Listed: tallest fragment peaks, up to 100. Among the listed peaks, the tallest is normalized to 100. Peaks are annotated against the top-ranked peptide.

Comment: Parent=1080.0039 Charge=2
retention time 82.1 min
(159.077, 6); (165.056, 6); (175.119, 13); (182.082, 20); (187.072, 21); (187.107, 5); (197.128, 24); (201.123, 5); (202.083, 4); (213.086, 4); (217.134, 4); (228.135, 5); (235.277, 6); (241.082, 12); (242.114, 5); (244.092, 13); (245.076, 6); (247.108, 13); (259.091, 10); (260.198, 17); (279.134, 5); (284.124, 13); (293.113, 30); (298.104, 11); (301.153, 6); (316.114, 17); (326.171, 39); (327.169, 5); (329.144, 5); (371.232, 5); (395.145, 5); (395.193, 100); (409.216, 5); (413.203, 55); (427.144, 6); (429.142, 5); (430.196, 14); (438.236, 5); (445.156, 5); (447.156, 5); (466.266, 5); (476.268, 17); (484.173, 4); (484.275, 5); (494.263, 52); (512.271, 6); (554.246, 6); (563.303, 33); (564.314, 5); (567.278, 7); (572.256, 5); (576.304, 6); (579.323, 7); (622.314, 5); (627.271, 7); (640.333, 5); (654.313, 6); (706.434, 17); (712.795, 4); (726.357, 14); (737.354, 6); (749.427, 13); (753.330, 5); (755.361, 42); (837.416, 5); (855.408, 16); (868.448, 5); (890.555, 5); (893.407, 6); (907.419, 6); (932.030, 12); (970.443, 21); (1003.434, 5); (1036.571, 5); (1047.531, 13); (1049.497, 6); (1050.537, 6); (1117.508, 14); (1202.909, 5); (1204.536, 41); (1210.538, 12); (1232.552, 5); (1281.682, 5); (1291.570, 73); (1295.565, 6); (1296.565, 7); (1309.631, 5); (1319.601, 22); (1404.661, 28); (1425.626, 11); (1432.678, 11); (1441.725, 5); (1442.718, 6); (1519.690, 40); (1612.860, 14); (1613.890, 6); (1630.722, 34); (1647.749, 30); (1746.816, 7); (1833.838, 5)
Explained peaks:
int. GE-CO: 159.08
int. GE: 187.07
int. SV: 187.11
b2: 197.13
int. LS: 201.12
int. VQ: 228.14
int. QD: 244.09
int. DE: 245.08
y2: 260.20
int. EY: 293.11
b3: 326.17
y3-H2O: 371.23
b4-H2O: 395.19
b4: 413.20
int. SVQD: 430.20
y4: 476.27
a5: 484.28
b5-H2O: 494.26
b5: 512.27
y5: 563.30
b6-H2O: 622.31
b6: 640.33
b7-H2O: 737.35
b7: 755.36
y7: 855.41
b8: 868.45
y8: 970.44
y9: 1117.51
y10: 1204.54
y11: 1291.57
y12: 1404.66
y13: 1519.69
y14-NH3: 1630.72
y14: 1647.75
y15: 1746.82
y16: 1833.84
Likeliest peptide: (+26)-LGESVQDLSSFDEYSSELK
Posterior probability: 90%
Mods: an acetaldehyde adduct on the N-terminus
Calculated mass: 2157.9954 Da
Measured neutral mass: 2157.993 Da
Residues whose order the peaks leave open: L1-G2, E13-Y14, S16-E17, L18-K19

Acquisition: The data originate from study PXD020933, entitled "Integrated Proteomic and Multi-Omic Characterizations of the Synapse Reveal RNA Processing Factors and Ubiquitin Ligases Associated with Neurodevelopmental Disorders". Species in the dataset: Homo sapiens and Mus musculus. Experimental condition: strain: hiPSC-derived induced neurons; material: induced neurons; time: 3 weeks; extract: postsynaptic density fraction. Protease for the digest: trypsin. Tandem mass spectra were obtained on Q Exactive by means of HCD fragmentation.